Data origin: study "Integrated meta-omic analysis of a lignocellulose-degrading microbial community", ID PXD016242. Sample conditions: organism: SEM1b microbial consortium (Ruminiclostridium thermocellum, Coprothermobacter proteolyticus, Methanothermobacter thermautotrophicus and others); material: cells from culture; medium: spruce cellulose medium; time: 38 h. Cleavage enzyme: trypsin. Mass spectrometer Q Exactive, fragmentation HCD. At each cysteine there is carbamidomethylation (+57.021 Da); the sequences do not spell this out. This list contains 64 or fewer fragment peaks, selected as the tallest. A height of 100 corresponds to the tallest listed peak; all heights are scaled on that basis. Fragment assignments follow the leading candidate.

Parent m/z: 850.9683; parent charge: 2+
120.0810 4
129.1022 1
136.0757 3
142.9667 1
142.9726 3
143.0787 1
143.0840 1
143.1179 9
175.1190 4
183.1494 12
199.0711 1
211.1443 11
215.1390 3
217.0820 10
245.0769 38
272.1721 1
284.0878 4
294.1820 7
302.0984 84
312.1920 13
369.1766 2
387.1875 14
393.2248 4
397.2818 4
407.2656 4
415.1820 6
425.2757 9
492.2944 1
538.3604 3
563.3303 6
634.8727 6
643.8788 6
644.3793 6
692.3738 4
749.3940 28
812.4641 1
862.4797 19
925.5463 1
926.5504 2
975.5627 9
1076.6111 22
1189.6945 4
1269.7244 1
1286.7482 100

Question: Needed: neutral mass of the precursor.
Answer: 1699.922 Da; that is (m/z − 1.00728) times 2.

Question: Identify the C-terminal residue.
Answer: R, that is, arginine.

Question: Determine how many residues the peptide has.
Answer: A total of 16 residues.

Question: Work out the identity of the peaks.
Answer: immonium F 120.0810 | y(1)+ 175.1190 | int. IP-CO 183.1494 | int. IP 211.1443 | int. LT 215.1390 | a(2)+ 217.0820 | b(2)+ 245.0769 | b(3)-H2O+ 284.0878 | int. PLT-H2O 294.1820 | b(3)+ 302.0984 | int. PLT 312.1920 | a(4)+ 387.1875 | y(3)+ 393.2248 | b(4)+ 415.1820 | int. IPLT 425.2757 | y(4)+ 492.2944 | int. PLTLI 538.3604 | y(5)+ 563.3303 | y(12)-H2O++ 634.8727 | y(12)++ 643.8788 | y(12)++ 13C 644.3793 | y(6)+ 692.3738 | y(7)+ 749.3940 | y(8)+ 862.4797 | y(9)+ 975.5627 | y(10)+ 1076.6111 | y(11)+ 1189.6945 | y(12)-NH3+ 1269.7244 | y(12)+ 1286.7482

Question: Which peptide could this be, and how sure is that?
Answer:
  DEGIPLTLIGEAVFAR: almost certain, 99%

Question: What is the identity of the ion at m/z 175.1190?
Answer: At m/z 175.1190 the ion is y(1)+, which denotes the last residue (R), charge 1+.

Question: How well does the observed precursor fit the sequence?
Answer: Taking 850.9645 as the calculated m/z, the error equals +4.4 ppm.

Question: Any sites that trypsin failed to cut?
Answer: The peptide contains none.

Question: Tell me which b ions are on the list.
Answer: b2, b3 and b4.